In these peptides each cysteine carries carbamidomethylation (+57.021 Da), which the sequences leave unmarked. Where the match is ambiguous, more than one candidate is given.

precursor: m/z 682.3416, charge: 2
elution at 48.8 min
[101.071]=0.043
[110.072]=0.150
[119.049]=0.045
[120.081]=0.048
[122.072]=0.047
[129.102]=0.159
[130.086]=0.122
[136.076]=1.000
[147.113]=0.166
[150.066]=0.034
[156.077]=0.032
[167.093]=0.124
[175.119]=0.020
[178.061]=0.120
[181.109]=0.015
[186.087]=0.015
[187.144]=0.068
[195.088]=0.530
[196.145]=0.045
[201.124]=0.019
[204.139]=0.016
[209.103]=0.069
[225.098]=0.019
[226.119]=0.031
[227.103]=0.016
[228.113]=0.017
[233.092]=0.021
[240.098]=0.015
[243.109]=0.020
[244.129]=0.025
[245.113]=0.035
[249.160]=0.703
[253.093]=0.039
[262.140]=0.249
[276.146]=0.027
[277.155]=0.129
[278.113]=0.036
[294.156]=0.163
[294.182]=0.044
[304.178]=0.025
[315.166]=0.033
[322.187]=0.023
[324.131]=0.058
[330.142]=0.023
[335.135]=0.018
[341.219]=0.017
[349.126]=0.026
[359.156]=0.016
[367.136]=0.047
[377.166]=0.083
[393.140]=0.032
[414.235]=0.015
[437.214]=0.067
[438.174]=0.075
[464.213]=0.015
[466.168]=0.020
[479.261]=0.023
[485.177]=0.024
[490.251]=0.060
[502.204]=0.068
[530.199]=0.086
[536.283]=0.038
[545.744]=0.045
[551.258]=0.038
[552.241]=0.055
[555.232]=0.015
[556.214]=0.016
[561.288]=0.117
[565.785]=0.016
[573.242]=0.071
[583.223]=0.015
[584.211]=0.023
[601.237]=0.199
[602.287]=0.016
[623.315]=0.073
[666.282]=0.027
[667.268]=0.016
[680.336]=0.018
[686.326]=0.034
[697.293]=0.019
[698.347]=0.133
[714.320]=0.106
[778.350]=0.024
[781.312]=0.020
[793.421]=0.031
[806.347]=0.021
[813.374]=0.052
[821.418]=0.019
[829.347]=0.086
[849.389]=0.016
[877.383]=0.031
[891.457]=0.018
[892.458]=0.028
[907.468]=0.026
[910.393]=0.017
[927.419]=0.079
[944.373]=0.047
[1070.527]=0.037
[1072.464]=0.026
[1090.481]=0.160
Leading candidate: GHVYNGISGGQFK
How sure: 0.99
Mass error: +0.4 ppm
Backbone bonds with an ion: 9 of 12
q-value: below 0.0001
Residues whose order the peaks leave open: G1-H2, G6-I7, G10-Q11
Fragment annotation: 101.071 (immonium Q) | 110.072 (immonium H) | 120.081 (immonium F) | 129.102 (y1-H2O) | 130.086 (y1-NH3) | 136.076 (immonium Y) | 147.113 (y1) | 167.093 (a2) | 195.088 (b2) | 243.109 (internal GGQ) | 276.146 (b3-H2O) | 277.155 (y2-NH3) | 294.156 (b3) | 294.182 (y2) | 315.166 (internal GISG) | 330.142 (internal SGGQ) | 335.135 (internal YNG) | 479.261 (y4) | 536.283 (y5) | 623.315 (y6) | 793.421 (y8) | 907.468 (y9) | 1070.527 (y10)

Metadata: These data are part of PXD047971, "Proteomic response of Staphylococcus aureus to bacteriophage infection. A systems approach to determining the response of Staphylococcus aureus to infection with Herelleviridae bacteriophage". Sample source (organism): Staphylococcus aureus. Sample conditions: strain: SA191REV (sequence type 239); material: cells; medium: LB. Enzyme used for proteolysis: trypsin. Measured on Q Exactive HF.